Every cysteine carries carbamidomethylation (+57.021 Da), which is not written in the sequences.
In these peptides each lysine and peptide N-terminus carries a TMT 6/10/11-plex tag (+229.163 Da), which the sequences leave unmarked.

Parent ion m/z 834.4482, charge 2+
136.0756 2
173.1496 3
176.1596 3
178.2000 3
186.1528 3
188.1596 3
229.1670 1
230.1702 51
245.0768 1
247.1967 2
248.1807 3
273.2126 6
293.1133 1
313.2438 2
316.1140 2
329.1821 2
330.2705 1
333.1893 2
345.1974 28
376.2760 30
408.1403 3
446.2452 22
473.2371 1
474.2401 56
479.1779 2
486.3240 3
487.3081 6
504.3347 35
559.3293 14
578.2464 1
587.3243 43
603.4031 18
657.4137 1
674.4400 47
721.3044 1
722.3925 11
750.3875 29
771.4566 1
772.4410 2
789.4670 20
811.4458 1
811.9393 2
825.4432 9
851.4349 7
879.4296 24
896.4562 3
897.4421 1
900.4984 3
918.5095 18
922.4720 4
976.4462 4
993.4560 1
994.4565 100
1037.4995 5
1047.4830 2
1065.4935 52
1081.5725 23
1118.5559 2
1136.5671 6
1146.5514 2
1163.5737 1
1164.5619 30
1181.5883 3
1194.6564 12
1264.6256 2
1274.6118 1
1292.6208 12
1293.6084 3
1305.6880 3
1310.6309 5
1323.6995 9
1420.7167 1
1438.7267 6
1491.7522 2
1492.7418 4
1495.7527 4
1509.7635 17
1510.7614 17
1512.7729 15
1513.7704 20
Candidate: DELYEDAVQK (0.99)
Mass error: -0.1 ppm; Explained intensity: 83%; Bonds covered: 9 of 9; Organism: Mus musculus
Ions assigned:
y1: 376.2760
y2: 504.3347
y3: 603.4031
y4: 674.4400
y5: 789.4670
y6: 918.5095
y7: 1081.5725
y8: 1194.6564
y9: 1323.6995
b1: 345.1974
b2: 474.2401
b3: 587.3243
b4: 750.3875
b5: 879.4296
b6: 994.4565
b7: 1065.4935
b8: 1164.5619
b9: 1292.6208
y2-H2O: 486.3240
y2-NH3: 487.3081
y4-NH3: 657.4137
y5-H2O: 771.4566
y5-NH3: 772.4410
y6-H2O: 900.4984
y9-H2O: 1305.6880
b6-H2O: 976.4462
b7-H2O: 1047.4830
b8-H2O: 1146.5514
b9-H2O: 1274.6118
a2: 446.2452
a3: 559.3293
a4: 722.3925
a5: 851.4349
a7: 1037.4995
a8: 1136.5671
a9: 1264.6256
p-H2O^2: 825.4432
internal ED: 245.0768
internal YE: 293.1133
internal EDA: 316.1140
internal YED: 408.1403
internal YEDA: 479.1779
imm Y: 136.0756
whole tag: 230.1702

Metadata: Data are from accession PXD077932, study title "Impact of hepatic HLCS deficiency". The sample originates from Mus musculus. Sample details: run type: fraction series; material: liver; genotype: Hlcs floxed; time: 24 h fasted; tmt mix: eGFP-injected control and iCre-injected Hlcs liver knockout; fraction: 23. Protease for the digest: trypsin. Fragmentation was carried out by HCD, with Orbitrap Fusion Lumos as the instrument.